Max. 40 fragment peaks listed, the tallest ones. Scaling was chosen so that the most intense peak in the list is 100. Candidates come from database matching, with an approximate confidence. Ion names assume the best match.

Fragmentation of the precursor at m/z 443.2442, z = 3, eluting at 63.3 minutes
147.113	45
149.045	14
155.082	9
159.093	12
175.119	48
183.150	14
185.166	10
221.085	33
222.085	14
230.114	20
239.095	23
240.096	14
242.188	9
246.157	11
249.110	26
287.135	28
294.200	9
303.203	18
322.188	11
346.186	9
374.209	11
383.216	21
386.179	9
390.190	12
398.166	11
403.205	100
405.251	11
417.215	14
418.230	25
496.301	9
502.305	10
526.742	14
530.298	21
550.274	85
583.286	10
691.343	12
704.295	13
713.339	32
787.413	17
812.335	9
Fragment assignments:
175.119  y1
242.188  b2
346.186  y3
374.209  internal YPI
386.179  y4-NH3
403.205  y4
405.251  b3
502.305  b4
550.274  y5
713.339  y6
Top candidate: LKYPIYFGGNR, near certain
Monoisotopic mass: 1326.7085 Da
Matched intensity: 40%
Bond coverage: 8 of 10
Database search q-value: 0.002
Protein match: Cytochrome f (petA, P23577)
Protein positions: 175-185
Precursor neutral mass: 1326.711 Da
Cleavage: one end was not made by the enzyme
Residues the ladder does not order: L1-K2, G9-N10

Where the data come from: organism=Chlamydomonas reinhardtii. The study examines how the LHC-like protein LHL4, induced by UV-B and blue light photoreceptor signalling in Chlamydomonas reinhardtii, protects photosystem II under light stress. Crosslinking mass spectrometry was applied to LHL4-containing blue native gel bands from thylakoids to map its interaction with monomeric photosystem II core complexes. The digest was prepared with trypsin. Measurements were performed with Orbitrap Exploris 480 as the instrument.